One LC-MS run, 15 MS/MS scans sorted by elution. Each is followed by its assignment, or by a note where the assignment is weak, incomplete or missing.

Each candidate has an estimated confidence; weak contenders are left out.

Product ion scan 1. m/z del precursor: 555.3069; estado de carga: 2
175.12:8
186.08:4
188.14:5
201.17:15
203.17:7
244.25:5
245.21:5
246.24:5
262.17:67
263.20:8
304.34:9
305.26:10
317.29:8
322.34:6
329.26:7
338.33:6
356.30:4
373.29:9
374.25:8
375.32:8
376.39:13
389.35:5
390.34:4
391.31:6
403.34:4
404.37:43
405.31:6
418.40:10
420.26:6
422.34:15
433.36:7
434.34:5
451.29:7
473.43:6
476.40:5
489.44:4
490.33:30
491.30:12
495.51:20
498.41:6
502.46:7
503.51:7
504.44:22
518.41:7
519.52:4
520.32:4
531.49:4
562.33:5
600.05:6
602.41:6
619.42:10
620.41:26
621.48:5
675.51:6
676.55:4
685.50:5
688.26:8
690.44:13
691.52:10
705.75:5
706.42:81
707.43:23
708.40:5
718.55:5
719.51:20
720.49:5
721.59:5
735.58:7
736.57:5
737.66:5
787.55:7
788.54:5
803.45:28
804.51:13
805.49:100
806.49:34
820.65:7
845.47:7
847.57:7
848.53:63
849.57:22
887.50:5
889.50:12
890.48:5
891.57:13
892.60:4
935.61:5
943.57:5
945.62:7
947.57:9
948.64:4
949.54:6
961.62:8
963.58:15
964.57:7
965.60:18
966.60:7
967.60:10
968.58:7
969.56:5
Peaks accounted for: 175.12 is y1+, 262.17 is y2+, 391.31 is y3+, 490.33 is y4+, 619.42 is y5+, 706.42 is y6+, 404.37 is b1+, 620.41 is b3+, 719.51 is b4+, 848.53 is b5+, 935.61 is b6+, 245.21 is y2-NH3+, 373.29 is y3-H2O+, 376.39 is a1+, 405.31 is b1+ M+1, 621.48 is b3+ M+1, 707.43 is y6+ M+1, 720.49 is b4+ M+1, 849.57 is b5+ M+1
Proposed peptide: (itraq8)-VSEVESR (probable)
Mods: an iTRAQ 8-plex tag on the N-terminus | Calculated monoisotopic mass: 1108.6031 Da | Matched intensity: 37% | Precursor neutral mass: 1108.599 Da

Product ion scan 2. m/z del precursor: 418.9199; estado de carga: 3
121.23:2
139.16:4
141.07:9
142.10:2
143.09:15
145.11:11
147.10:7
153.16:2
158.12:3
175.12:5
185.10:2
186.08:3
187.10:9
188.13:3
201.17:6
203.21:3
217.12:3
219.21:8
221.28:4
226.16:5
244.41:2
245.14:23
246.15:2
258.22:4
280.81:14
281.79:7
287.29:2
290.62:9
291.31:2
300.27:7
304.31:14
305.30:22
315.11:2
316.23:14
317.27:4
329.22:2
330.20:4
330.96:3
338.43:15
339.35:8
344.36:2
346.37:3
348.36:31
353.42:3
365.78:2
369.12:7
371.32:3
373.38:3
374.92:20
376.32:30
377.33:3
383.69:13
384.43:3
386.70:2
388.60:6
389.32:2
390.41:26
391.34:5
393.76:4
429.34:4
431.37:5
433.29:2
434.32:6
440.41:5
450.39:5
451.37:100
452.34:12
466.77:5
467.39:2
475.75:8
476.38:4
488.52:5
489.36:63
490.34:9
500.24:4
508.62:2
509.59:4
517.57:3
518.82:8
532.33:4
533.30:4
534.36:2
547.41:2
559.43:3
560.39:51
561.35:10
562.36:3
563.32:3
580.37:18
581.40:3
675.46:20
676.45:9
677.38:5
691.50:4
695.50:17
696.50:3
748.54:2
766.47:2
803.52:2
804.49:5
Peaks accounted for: none made
Proposed peptide: no reliable match
Precursor neutral mass: 1253.738 Da

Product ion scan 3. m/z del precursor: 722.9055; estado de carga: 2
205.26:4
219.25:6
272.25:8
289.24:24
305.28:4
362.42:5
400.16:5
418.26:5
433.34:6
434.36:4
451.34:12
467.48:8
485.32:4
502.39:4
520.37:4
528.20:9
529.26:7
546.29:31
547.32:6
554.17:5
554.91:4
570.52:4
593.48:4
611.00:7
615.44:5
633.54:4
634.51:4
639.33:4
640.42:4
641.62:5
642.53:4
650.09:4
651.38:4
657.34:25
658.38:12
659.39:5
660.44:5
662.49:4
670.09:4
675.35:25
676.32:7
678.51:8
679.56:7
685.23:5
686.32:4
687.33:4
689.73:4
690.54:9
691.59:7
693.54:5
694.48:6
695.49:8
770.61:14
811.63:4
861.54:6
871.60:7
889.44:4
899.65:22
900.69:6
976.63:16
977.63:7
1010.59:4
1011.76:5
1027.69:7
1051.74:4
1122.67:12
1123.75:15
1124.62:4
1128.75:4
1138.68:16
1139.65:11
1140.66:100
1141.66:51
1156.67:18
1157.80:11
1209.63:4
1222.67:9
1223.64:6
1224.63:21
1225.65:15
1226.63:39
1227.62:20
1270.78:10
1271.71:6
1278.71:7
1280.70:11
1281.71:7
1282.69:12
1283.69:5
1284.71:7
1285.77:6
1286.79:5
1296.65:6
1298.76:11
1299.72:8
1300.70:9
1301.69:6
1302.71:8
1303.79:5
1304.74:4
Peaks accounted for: none made
Proposed peptide: unidentified
Precursor neutral mass: 1443.796 Da

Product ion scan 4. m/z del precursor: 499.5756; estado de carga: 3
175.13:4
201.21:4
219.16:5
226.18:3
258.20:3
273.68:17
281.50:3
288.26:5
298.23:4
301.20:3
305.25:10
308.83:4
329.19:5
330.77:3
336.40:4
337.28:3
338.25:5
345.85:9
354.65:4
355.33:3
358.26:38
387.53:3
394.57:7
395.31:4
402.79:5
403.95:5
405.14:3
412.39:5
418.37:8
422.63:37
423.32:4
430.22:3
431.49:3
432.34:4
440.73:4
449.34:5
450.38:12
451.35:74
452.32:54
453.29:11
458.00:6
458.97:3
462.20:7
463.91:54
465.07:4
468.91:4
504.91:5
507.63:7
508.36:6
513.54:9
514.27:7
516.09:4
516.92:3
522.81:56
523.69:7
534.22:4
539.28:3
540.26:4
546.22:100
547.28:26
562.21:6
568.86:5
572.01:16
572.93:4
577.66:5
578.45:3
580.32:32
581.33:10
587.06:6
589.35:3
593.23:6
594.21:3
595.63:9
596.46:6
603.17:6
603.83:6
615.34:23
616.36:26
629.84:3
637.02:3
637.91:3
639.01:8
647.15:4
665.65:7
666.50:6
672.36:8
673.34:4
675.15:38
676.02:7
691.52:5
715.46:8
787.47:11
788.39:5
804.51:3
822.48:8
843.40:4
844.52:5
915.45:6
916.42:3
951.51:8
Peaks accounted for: 175.13 is y1+, 463.91 is y3+, 593.23 is y4+, 418.37 is b1+, 345.85 is y5-H2O++, 465.07 is y3+ M+1
Proposed peptide: (itraq8)-IEELDEC(cam)ER (possible)
Precursor neutral mass: 1495.705 Da

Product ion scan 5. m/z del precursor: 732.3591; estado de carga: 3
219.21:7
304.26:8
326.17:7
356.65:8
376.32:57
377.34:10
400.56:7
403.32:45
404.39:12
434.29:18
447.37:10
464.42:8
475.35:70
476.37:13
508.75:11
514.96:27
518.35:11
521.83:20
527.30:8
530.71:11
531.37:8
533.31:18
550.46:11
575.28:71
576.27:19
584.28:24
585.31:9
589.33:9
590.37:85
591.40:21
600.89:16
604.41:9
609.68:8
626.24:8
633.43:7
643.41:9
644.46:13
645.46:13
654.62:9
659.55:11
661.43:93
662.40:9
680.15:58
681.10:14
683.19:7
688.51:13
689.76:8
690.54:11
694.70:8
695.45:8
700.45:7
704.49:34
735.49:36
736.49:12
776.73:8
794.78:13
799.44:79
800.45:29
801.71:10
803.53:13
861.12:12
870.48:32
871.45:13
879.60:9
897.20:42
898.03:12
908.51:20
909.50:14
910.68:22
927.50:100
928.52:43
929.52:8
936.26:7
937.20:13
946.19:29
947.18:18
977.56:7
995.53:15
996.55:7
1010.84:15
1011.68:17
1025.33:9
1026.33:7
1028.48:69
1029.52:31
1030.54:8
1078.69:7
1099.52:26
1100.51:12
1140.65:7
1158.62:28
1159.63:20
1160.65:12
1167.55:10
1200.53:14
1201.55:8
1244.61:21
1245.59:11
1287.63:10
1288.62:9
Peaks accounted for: none made
Proposed peptide: not identified
Precursor neutral mass: 2194.055 Da

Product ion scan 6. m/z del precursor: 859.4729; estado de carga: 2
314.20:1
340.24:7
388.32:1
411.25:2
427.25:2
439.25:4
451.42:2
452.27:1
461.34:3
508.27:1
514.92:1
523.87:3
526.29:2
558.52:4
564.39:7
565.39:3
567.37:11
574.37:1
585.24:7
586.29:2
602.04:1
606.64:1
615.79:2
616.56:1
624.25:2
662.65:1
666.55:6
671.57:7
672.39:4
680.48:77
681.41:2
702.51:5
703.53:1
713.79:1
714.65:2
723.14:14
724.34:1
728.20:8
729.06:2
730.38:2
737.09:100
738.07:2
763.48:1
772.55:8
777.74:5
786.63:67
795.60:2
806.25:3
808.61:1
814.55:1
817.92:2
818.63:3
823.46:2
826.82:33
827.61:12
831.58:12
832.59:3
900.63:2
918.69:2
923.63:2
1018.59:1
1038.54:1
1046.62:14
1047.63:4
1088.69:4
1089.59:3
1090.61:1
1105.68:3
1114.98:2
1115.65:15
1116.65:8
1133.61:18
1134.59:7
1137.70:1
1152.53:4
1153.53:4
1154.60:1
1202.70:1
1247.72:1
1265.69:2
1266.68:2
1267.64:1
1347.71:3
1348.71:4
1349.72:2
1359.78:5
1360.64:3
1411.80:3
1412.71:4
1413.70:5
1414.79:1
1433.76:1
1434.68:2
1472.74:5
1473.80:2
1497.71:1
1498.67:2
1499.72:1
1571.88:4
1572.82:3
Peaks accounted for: none made
Proposed peptide: not identified
Precursor neutral mass: 1716.931 Da

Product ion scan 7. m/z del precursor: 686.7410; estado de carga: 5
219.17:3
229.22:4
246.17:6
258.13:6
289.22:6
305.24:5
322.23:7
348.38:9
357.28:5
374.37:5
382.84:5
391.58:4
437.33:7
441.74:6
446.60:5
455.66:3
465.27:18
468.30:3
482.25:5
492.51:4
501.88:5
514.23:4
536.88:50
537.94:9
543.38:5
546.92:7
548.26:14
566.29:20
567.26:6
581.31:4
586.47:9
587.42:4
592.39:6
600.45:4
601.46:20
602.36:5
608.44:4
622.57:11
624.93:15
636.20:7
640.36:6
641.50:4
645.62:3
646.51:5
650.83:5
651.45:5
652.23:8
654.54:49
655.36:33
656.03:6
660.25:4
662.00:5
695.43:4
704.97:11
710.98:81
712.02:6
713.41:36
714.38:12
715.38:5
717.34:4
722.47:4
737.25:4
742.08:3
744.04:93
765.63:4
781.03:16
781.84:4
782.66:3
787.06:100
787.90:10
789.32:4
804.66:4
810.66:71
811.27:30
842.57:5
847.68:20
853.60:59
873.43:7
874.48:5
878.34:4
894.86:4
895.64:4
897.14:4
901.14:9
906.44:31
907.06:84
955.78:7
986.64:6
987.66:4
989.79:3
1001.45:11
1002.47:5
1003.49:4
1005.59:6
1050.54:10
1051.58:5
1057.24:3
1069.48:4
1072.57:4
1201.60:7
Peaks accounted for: 246.17 is y2+, 586.47 is y10+++, 624.93 is y11+++, 710.98 is y13+++, 744.04 is y14+++, 787.06 is y15+++, 810.66 is y16+++, 853.60 is y17+++, 906.44 is y18+++, 465.27 is b1+, 566.29 is b2+, 713.41 is b3+, 873.43 is b4+, 1001.45 is b5+, 1072.57 is b6+, 536.88 is b6++, 1201.60 is b7+, 601.46 is b7++, 704.97 is y13-H2O+++, 548.26 is b2-H2O+, 567.26 is b2+ M+1, 714.38 is b3+ M+1, 874.48 is b4+ M+1, 1002.47 is b5+ M+1
Proposed peptide: (itraq8)-C(cam)TFC(cam)QAEVEEDESAM(ox)PK(itraq8)K(itraq8)DAR (confident)
Mods: an iTRAQ 8-plex tag on the N-terminus, carbamidomethylation on C1, carbamidomethylation on C4, oxidation on M15, an iTRAQ 8-plex tag on K17 and an iTRAQ 8-plex tag on K18 | Calculated monoisotopic mass: 3428.6779 Da | Matched intensity: 54% | Precursor neutral mass: 3428.669 Da

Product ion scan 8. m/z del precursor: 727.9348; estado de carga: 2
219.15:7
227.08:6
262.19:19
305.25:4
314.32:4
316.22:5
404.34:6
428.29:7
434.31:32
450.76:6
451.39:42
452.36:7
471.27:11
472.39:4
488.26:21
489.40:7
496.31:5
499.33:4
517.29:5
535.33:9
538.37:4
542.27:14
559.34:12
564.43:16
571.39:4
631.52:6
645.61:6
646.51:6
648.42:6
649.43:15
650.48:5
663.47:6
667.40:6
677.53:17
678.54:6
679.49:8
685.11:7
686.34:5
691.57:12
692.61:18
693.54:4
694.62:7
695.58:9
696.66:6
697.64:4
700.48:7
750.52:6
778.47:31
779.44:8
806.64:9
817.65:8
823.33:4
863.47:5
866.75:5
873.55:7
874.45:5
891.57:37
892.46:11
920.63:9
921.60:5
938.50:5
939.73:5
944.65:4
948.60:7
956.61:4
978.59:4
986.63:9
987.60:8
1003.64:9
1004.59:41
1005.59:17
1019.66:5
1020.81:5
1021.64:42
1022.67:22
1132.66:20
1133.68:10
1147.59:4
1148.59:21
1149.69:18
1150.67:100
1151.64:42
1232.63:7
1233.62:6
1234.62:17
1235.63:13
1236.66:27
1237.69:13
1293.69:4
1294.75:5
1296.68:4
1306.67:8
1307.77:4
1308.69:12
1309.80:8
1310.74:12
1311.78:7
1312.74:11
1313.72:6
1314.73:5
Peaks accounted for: 451.39 is y1+, 564.43 is y2+, 677.53 is y3+, 806.64 is y4+, 920.63 is y5+, 1021.64 is y6+, 434.31 is b1+, 535.33 is b2+, 649.43 is b3+, 778.47 is b4+, 891.57 is b5+, 1004.59 is b6+, 1003.64 is y6-H2O+, 517.29 is b2-H2O+, 631.52 is b3-H2O+, 873.55 is b5-H2O+, 986.63 is b6-H2O+, 452.36 is y1+ M+1, 650.48 is b3+ M+1, 678.54 is y3+ M+1, 779.44 is b4+ M+1, 892.46 is b5+ M+1, 921.60 is y5+ M+1, 1005.59 is b6+ M+1, 1022.67 is y6+ M+1
Proposed peptide: (itraq8)-ETNELLK(itraq8) (probable)
Mods: an iTRAQ 8-plex tag on the N-terminus and an iTRAQ 8-plex tag on K7 | Calculated monoisotopic mass: 1453.8602 Da | Matched intensity: 36% | Precursor neutral mass: 1453.855 Da

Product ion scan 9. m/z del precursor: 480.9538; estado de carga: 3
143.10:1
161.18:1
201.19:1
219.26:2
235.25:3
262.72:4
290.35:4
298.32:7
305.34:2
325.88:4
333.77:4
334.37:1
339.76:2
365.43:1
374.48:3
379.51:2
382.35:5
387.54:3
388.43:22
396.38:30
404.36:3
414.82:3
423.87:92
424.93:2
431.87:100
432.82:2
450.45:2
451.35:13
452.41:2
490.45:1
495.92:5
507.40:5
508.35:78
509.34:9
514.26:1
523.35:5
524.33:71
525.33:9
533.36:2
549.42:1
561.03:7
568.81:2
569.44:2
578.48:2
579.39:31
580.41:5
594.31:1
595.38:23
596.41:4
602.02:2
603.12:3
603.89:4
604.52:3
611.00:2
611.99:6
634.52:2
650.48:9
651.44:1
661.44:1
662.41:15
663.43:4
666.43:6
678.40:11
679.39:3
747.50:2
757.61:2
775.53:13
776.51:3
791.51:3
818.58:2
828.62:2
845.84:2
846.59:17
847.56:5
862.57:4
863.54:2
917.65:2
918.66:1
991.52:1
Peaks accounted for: 451.35 is y1+, 508.35 is y2+, 579.39 is y3+, 650.48 is y4+, 325.88 is y4++, 507.40 is b2+, 791.51 is b4+, 396.38 is b4++, 862.57 is b5+, 431.87 is b5++, 495.92 is b7++, 452.41 is y1+ M+1, 509.34 is y2+ M+1, 580.41 is y3+ M+1, 651.44 is y4+ M+1, 863.54 is b5+ M+1
Proposed peptide: (itraq8)-SDRQAAGK(itraq8) (likely)
Precursor neutral mass: 1439.840 Da

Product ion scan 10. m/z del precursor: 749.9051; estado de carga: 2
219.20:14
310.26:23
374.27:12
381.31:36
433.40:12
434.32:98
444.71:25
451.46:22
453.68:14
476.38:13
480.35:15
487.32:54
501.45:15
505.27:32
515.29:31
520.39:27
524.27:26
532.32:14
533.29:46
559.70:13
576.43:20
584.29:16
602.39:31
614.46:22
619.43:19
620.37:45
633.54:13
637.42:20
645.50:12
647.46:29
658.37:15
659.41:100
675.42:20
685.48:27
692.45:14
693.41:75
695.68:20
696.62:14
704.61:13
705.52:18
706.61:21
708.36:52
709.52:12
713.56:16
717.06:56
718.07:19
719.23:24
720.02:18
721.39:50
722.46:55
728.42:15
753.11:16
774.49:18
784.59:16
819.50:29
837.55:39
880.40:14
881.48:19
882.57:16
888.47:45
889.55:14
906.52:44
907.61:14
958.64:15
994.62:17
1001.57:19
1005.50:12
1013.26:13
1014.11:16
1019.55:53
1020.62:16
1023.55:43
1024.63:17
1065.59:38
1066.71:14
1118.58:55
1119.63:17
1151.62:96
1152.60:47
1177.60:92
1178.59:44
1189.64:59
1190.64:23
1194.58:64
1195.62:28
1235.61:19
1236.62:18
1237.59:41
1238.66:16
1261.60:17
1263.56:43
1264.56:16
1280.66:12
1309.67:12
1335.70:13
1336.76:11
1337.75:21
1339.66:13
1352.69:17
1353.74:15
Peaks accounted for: none made
Proposed peptide: not identified
Precursor neutral mass: 1497.796 Da

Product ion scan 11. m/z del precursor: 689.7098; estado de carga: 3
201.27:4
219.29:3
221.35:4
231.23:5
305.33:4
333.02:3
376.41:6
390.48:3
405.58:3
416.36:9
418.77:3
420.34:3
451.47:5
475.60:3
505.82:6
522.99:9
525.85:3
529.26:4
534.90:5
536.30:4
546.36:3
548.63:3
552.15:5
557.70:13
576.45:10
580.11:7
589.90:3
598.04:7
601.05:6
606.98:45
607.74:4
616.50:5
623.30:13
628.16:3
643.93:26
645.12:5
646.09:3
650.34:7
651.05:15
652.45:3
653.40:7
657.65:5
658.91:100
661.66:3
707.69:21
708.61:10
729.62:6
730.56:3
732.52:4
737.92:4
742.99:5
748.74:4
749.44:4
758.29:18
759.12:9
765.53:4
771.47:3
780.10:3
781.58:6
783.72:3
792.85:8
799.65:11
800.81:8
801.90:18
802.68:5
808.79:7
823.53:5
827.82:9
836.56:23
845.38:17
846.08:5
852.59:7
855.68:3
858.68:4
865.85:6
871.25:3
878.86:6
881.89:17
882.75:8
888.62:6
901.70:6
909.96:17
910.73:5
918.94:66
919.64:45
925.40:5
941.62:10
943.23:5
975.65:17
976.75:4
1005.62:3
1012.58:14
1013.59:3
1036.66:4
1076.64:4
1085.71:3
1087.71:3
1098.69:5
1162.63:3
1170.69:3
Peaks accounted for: 231.23 is y2+, 653.40 is y6+, 606.98 is y8++, 643.93 is b6++, 758.29 is b8++, 801.90 is b9++, 845.38 is b10++, 918.94 is b11++, 975.65 is b12++, 792.85 is b9-H2O++, 909.96 is b11-H2O++, 836.56 is b10-H2O++ or b5-H2O+
Proposed peptide: (itraq8)-SEGEFK(itraq8)QTSSFLV (probable)
Mods: an iTRAQ 8-plex tag on the N-terminus and an iTRAQ 8-plex tag on K6 | Calculated monoisotopic mass: 2066.1145 Da | Matched intensity: 30% | Precursor neutral mass: 2066.108 Da

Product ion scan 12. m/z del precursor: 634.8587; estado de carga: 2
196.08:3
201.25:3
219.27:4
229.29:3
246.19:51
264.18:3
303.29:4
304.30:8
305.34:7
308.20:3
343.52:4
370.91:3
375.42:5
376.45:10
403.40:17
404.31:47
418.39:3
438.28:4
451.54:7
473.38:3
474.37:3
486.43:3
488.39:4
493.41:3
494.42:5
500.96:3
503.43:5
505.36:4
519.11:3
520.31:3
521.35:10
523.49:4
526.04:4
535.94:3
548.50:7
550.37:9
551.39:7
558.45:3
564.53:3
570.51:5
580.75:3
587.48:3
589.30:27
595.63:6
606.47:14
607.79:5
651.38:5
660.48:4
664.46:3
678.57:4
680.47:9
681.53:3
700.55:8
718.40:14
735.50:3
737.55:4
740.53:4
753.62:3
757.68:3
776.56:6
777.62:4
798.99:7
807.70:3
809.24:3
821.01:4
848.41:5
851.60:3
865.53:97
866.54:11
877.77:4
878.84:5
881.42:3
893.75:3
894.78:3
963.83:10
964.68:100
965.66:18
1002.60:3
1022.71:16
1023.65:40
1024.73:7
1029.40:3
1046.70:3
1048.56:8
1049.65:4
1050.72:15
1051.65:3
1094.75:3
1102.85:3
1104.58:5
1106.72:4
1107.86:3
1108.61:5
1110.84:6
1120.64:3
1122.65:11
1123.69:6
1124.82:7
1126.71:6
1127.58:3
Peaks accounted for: 246.19 is y2+, 488.39 is y4+, 589.30 is y5+, 718.40 is y6+, 865.53 is y7+, 404.31 is b1+, 680.47 is b3+, 1023.65 is b6+, 1094.75 is b7+, 376.45 is a1+, 681.53 is b3+ M+1, 866.54 is y7+ M+1, 1024.73 is b6+ M+1
Proposed peptide: (itraq8)-VFETLEAR (probable)
Mods: an iTRAQ 8-plex tag on the N-terminus | Calculated monoisotopic mass: 1267.7079 Da | Matched intensity: 37% | Precursor neutral mass: 1267.703 Da

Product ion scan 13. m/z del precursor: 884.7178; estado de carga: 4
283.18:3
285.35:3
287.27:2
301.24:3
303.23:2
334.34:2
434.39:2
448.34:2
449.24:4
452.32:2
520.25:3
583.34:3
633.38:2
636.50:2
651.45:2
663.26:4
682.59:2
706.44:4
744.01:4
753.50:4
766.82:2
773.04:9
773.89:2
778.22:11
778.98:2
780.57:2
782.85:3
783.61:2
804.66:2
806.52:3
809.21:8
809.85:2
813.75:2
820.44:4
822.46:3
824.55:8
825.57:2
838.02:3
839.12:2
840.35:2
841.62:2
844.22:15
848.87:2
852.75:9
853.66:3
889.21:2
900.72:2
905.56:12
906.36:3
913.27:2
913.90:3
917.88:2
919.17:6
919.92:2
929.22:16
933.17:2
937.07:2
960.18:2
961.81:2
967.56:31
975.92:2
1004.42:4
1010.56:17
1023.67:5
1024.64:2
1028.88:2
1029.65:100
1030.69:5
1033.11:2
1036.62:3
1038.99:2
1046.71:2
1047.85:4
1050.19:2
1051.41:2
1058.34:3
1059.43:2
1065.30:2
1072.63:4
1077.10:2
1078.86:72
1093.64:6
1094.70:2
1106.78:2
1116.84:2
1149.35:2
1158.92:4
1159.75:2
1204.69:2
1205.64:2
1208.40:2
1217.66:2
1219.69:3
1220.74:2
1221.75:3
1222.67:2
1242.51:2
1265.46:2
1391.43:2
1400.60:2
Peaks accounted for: 820.44 is y4+, 919.17 is y13++, 1093.64 is y16++, 1219.69 is b8+, 1078.86 is b16++
Proposed peptide: (itraq8)-IYPLRGSQMGYENNDIC(cam)VTSLQQIK(itraq8) (unlikely)
Precursor neutral mass: 3534.842 Da

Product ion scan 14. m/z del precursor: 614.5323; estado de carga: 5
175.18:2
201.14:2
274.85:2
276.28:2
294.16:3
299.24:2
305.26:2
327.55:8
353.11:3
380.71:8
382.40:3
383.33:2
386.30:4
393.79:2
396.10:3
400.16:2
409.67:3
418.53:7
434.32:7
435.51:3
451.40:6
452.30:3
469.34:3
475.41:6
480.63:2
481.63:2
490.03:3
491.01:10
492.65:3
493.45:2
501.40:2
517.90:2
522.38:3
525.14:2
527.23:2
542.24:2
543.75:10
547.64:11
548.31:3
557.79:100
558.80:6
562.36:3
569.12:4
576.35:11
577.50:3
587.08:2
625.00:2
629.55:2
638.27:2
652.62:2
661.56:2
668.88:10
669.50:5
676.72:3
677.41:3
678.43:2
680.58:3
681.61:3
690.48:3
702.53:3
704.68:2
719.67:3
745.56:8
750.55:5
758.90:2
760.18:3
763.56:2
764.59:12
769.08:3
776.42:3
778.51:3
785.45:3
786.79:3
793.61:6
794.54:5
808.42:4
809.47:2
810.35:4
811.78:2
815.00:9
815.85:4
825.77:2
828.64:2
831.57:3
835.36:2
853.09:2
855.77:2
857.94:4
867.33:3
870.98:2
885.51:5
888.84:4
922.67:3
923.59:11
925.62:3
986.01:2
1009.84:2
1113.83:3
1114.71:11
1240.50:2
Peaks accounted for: 451.40 is y1+, 810.35 is y4+, 925.62 is y5+, 547.64 is b2+, 576.35 is y9-H2O+++
Proposed peptide: (itraq8)-ELEK(itraq8)SEK(itraq8)EEEDEDDK(itraq8) (unlikely); alternatively (itraq8)-EQK(itraq8)NLNSFFAVMFGLSNSAISR (unlikely)
Precursor neutral mass: 3067.625 Da

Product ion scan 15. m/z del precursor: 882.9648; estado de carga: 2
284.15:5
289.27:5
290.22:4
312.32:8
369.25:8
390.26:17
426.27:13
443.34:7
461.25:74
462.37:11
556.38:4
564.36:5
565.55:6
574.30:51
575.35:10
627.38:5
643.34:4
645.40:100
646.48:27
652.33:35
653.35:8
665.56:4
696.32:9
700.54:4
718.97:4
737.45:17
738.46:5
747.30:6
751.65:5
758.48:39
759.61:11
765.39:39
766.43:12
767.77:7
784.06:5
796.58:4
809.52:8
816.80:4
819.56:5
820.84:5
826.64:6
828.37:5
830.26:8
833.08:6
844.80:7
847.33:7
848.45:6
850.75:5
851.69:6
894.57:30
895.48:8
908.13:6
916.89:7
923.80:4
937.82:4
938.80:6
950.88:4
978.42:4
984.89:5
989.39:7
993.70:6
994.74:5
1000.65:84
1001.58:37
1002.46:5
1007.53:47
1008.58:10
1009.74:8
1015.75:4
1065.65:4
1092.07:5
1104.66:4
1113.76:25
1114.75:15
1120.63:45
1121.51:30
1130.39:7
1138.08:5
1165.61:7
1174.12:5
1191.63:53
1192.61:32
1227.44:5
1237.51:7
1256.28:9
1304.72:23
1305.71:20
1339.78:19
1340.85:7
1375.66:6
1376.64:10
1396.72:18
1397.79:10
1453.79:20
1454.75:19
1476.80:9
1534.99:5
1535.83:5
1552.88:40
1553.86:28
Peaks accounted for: none made
Proposed peptide: unidentified
Precursor neutral mass: 1763.915 Da

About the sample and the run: This sample is of Rattus rattus origin. Digestion of the proteins employed trypsin. Acquisition details: instrument LTQ Orbitrap Velos, fragmentation CID. Low-resolution MS/MS; allow 0.5 m/z on fragment masses.